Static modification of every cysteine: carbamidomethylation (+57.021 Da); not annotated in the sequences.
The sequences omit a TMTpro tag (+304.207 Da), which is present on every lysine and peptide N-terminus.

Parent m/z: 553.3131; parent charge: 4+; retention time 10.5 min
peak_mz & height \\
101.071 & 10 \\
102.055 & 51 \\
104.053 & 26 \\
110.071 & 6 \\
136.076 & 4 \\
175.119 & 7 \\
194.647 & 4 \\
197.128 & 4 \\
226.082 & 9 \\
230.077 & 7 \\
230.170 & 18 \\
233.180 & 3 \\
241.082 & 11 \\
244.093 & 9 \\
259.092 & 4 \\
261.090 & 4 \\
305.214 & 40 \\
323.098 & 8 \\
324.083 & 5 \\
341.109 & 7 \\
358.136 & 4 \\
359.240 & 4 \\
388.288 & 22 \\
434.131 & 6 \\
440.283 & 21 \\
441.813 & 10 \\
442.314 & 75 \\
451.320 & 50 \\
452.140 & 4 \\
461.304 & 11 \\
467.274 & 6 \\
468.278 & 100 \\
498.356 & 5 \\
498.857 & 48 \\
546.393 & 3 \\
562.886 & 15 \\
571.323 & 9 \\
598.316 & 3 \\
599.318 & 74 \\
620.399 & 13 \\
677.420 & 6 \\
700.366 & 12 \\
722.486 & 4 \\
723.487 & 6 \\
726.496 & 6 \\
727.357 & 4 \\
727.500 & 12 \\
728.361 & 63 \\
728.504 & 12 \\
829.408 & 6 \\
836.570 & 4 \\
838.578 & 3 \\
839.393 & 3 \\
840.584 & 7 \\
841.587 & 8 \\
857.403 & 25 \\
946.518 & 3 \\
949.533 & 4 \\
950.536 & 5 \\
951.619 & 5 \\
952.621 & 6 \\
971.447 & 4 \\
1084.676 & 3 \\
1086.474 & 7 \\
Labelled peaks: 101.07 = imm(Q), 102.06 = imm(E), 104.05 = imm(M), 136.08 = imm(Y), 226.08 = int(EN-H2O), 230.08 = int(ND), 241.08 = int(EE-H2O), 244.09 = int(EN), 259.09 = int(EE), 261.09 = int(ME), 305.21 = intact tag, 358.14 = int(NDQ), 440.28 = a1, 442.31 = y2²⁺, 451.32 = y1, 468.28 = b1, 498.86 = y3²⁺, 546.39 = int(LK), 562.89 = y4²⁺, 571.32 = a2, 599.32 = b2, 620.40 = y5²⁺, 677.42 = y6²⁺, 700.37 = a3, 728.36 = b3, 829.41 = a4, 839.39 = b4-H2O, 857.40 = b4, 971.45 = b5, 1086.47 = b6
Candidate: YMEENDQLKK (near certain, 99%)
Modified residues: only the fixed ones | Formula: C79[13C]21H163N17[15N]6O29S | Theoretical neutral mass: 2209.2234 Da | Matched intensity: 76% | Backbone bonds with an ion: 9 of 9 | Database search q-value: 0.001 | Protein match: B-cell receptor-associated protein 31 (Bcap31, Q61335) | Position in protein: 150-159 | Taxon: Mus musculus

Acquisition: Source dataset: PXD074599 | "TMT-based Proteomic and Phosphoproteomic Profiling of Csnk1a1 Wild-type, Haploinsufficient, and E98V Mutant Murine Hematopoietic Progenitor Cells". The sample was taken from Mus musculus. Sample details: material: hematopoietic progenitor cells; extract: total proteome; mixed genotypes: Csnk1a1 wild type, heterozygous floxed, haploinsufficient, E98V mutant; fraction: 28. Peptides were produced with trypsin as the protease. Spectra were recorded on Orbitrap Exploris 480 using HCD fragmentation.